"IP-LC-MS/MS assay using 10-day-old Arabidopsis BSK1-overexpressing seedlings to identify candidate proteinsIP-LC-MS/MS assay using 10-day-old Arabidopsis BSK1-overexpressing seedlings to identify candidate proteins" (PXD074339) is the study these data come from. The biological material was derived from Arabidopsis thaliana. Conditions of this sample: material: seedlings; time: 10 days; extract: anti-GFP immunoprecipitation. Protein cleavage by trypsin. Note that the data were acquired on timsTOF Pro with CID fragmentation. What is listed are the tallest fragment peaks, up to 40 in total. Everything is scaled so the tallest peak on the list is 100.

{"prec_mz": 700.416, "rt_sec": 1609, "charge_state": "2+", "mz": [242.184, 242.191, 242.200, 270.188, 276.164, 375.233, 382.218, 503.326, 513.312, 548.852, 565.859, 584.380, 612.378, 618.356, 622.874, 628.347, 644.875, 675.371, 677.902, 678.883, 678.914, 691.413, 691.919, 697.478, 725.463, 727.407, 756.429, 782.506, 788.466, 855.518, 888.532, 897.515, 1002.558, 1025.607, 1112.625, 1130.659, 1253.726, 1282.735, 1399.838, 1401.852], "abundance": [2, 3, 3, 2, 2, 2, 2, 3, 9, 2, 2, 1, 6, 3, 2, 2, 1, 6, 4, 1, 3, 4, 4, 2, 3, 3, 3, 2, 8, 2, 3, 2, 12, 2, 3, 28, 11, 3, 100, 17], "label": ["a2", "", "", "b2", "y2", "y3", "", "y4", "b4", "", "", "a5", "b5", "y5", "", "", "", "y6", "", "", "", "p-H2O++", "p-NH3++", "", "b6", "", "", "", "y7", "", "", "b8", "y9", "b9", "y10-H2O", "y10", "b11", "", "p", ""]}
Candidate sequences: {"[+57.0215]-VIKDVLGDKVEK": "moderate"}
Observed mass: 1398.817 Da